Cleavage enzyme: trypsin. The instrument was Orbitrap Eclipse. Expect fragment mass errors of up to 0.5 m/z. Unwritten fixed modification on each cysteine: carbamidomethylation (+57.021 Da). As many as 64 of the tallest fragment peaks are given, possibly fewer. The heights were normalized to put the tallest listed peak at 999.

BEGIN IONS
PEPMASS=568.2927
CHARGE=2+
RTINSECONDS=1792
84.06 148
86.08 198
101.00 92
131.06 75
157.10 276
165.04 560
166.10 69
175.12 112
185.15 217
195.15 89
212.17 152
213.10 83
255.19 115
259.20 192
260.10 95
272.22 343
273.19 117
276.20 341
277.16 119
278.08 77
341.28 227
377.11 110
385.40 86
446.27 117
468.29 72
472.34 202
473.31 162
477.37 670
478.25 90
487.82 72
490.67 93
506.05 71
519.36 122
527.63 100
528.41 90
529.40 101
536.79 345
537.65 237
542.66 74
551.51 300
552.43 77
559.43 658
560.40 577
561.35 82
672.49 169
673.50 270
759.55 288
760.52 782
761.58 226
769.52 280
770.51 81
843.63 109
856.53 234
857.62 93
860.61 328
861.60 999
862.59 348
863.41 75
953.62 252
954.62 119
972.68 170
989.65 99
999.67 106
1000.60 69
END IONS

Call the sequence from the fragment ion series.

Charge 2+ and m/z 568.2927 put the neutral mass of the precursor at 1134.571 Da.

Reading the y ions from the C-terminus, with water plus a proton (19.018) as the start:
y1 175.12: +156.10 = R
y2 272.22: +97.10 = P
y3 385.40: +113.18 = L/I
y4 472.34: +86.94 = S
y6 672.49: +200.15 = a gap that may be A + E, or L/I + S, or T + V (this step gives no order)
y7 759.55: +87.06 = S
y8 860.61: +101.06 = T
Intact peptide (MH+) less the final y ion: 274.97 = a gap that may be C(+57.02) + D, or F + K/Q, or K/Q + M(+15.99) (this step gives no order)

b ions read from the N-terminal end; the starting point is a proton (1.007):
b2 276.20: +275.19 = a gap that may be C(+57.02) + D, or F + K/Q, or K/Q + M(+15.99) (this step gives no order)
b3 377.11: +100.91 = T

Reading, N- to C-terminus: (275.19 Da)TS(200.15 Da)SLPR (unresolved stretches are given as masses). Any L could be I.

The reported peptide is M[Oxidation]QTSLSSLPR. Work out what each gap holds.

M[Oxidation]Q weighs 275.094, for the gap of 275.19.
LS weighs 200.116, for the gap of 200.15.
Total: 1134.570 Da calculated, 1134.571 Da from the precursor.

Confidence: very strong
Peak annotations:
175.12	y1
272.22	y2
385.40	y3
472.34	y4
672.49	y6
759.55	y7
860.61	y8
276.20	b2
377.11	b3
157.10	y1-18
255.19	y2-17
259.20	b2-17
446.27	b4-18
86.08	Imm-L/I